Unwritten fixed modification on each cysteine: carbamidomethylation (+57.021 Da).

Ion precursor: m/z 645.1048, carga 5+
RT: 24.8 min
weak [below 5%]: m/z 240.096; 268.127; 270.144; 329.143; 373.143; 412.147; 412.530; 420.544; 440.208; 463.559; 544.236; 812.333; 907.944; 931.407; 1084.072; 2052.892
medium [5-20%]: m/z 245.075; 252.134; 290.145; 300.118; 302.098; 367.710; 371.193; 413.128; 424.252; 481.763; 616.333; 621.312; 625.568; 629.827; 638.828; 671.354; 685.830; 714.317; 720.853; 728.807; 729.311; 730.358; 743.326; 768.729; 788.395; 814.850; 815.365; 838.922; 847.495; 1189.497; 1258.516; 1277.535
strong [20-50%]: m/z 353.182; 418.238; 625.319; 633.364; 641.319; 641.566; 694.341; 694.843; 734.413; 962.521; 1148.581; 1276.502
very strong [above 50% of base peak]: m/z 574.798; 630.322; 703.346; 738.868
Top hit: TTDEGAKNNEESPTATVAEQGEDITSKKDR
Match probability: 0.90
Modifications: none
Monoisotopic mass: 3220.4968 Da
Precursor error: -2.8 ppm
Matched intensity: 60%
Protein: Peptidyl-prolyl cis-trans isomerase FKBP5 (FKBP5, Q13451)
Position in protein: 2-31
Residues whose order the peaks leave open: T1-N9, S12-A15, G21-E22, S26-K27, D29-R30
Ions assigned: 290.145 (y_2+) | 418.238 (y_3+) | 633.364 (y_5+) | 734.413 (y_6+) | 367.710 (y_6++) | 847.495 (y_7+) | 424.252 (y_7++) | 962.521 (y_8+) | 481.763 (y_8++) | 1148.581 (y_10+) | 574.798 (y_10++) | 638.828 (y_11++) | 703.346 (y_12++) | 738.868 (y_13++) | 788.395 (y_14++) | 838.922 (y_15++) | 931.407 (b_9+) | 1189.497 (b_11+) | 616.333 (y_5-NH3+) | 694.341 (y_12-H2O++) | 730.358 (y_13-NH3++) | 300.118 (b_3-H2O+) | 1258.516 (b_12-H2O+) | 728.807 (b_14-H2O++) | 814.850 (b_16-H2O++) | 245.075 (internal DE) | 252.134 (internal PTA-H2O) | 270.144 (internal PTA) | 302.098 (internal DEG) | 329.143 (internal AEQ) | 371.193 (internal PTAT) | 694.843 (y_12-H2O++ isotope)

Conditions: Sample: Homo sapiens. Sample details: clinical group: rheumatoid arthritis; material: CD4+ T cells; treatment: tocilizumab; time: 4 months; method: LC-MS/MS Q Exactive. Peptides were generated by digestion with trypsin. Frag. method: HCD.